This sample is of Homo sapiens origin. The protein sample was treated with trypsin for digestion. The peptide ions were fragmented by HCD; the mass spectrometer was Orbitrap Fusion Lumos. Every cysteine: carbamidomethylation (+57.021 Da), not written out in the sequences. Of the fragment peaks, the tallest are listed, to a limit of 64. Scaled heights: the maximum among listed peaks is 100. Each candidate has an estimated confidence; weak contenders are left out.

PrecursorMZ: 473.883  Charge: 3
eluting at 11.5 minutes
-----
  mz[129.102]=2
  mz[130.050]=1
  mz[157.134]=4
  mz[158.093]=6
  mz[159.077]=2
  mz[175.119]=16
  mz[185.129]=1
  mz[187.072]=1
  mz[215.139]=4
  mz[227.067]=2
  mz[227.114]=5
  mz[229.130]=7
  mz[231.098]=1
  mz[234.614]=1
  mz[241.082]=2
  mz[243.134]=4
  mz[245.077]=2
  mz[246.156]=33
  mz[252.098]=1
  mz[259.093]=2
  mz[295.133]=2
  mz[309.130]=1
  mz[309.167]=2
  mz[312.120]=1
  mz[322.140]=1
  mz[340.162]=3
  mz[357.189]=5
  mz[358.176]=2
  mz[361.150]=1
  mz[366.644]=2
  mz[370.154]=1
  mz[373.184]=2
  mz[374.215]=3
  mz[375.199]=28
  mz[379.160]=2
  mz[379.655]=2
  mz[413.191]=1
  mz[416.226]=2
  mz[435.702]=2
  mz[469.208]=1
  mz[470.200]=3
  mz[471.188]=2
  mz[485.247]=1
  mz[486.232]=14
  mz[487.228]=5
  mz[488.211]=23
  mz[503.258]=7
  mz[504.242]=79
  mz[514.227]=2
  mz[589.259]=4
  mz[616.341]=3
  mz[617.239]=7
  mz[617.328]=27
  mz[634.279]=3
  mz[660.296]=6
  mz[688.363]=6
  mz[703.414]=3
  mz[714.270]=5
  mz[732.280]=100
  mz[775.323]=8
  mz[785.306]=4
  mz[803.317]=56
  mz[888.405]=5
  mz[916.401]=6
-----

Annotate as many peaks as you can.
y1 (175.119) | y2 (246.156) | y3 (375.199) | y4 (504.242) | y5 (617.328) | y5²⁺ (309.167) | y6 (688.363) | b3 (373.184) | b4 (488.211) | b5²⁺ (309.130) | b6 (732.280) | b6²⁺ (366.644) | b7 (803.317) | b8 (916.401) | y1-NH3 (158.093) | y2-NH3 (229.130) | y3-H2O (357.189) | y3-NH3 (358.176) | y4-H2O (486.232) | b2-NH3 (227.114) | b4-H2O (470.200) | b4-NH3 (471.188) | b6-H2O (714.270) | b7-H2O (785.306) | a7 (775.323) | a8 (888.405) | int AL-CO (157.134) | int DA-CO (159.077) | int AL (185.129) | int DA (187.072) | int LE-CO (215.139) | int ED-H2O (227.067) | int EQ[Deamidated]-CO (231.098) | int EQ[Deamidated]-H2O (241.082) | int LE (243.134) | int ED (245.077) | int EQ[Deamidated] (259.093)

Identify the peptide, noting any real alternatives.
SREDEDALEQ[Deamidated]AR - very high

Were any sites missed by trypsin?
Yes, 1: after R2.